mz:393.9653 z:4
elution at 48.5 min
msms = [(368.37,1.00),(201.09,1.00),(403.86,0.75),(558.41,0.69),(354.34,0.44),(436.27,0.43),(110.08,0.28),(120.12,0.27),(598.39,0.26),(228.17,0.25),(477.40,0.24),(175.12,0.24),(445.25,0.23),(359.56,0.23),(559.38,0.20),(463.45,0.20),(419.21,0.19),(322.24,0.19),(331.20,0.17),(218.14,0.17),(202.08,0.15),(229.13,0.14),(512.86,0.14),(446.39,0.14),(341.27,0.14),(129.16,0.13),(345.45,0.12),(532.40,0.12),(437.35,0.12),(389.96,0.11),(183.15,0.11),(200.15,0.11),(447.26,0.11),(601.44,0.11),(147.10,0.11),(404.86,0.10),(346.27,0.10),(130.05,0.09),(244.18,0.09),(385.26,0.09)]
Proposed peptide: QRLEAHAFALNFR (confidence 0.99)
PTMs: none; Calculated mass: 1571.8321 Da; Explained intensity: 40%; Bonds covered: 8 of 12; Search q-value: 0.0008; Species: Toxoplasma gondii; Measured neutral mass: 1571.832 Da
Identified fragments: 368.37 is b6(2+), 403.86 is b7(2+), 436.27 is y3, 110.08 is Imm-H, 120.12 is Imm-F, 598.39 is b5, 477.40 is b8(2+), 175.12 is y1, 322.24 is y2, 512.86 is b9(2+), 437.35 is y3 13C

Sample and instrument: Material from Toxoplasma gondii was analysed. The enzyme used for digestion was trypsin. The mass spectrometer used for acquisition was Orbitrap Eclipse. Fragment m/z values are accurate only to about 0.5.